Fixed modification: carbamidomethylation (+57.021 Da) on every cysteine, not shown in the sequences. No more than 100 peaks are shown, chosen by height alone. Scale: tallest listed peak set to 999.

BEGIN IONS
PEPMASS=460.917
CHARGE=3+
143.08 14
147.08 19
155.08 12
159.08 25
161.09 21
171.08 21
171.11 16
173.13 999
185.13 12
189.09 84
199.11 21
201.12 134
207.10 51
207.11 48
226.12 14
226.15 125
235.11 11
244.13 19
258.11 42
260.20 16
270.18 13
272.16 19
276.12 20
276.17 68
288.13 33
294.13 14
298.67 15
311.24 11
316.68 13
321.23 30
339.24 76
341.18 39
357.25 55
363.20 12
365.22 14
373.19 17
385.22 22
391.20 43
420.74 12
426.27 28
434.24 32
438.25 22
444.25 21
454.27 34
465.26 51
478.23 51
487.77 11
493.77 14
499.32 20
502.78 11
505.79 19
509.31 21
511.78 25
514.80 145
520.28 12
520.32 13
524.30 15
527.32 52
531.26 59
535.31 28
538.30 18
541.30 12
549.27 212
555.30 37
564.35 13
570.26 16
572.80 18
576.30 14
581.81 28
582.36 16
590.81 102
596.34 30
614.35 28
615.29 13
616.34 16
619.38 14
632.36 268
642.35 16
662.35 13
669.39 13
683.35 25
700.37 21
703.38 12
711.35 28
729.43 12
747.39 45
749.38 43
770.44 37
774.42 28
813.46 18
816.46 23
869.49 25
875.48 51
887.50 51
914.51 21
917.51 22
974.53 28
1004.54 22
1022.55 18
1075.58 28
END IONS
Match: SIASFKDPKISTS
Confidence: 99%
PTMs: none
Calculated mass: 1379.7296 Da
Share of listed intensity explained: 64%
Bond coverage: 10 of 12
Organism: Mus musculus
Precursor neutral mass: 1379.729 Da
Residues the ladder does not order: S1-I2, T12-S13
Assigned peaks: internal AS (159.08); a2 (173.13); internal IA (185.13); y2-18 (189.09); b2 (201.12); y2 (207.10); internal SF-28 (207.11); internal PK (226.15); internal SF (235.11); internal KD (244.13); b3 (272.16); y3-18 (276.12); internal FK (276.17); y3 (294.13); y6(2+) (316.68); internal PKI (339.24); b4-18 (341.18); internal SFK (363.20); internal FKD (391.20); internal PKIS (426.27); internal ASFK (434.24); y8(2+) (438.25); internal DPKI (454.27); internal SFKD (478.23); b9(2+) (487.77); y9-18(2+) (502.78); y9(2+) (511.78); internal PKIST (527.32); y5 (535.31); y10(2+) (555.30); y11-18(2+) (581.81); y11(2+) (590.81); y6-18 (614.35); b6-18 (616.34); y6 (632.36); y7 (747.39); b7 (749.38); y8 (875.48); b9 (974.53); y9-18 (1004.54); y9 (1022.55)

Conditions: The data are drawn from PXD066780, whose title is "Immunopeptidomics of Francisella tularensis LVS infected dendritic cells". The peptides under study were measured in the absence of a protease digestion step. Mass spectrometer: Q Exactive.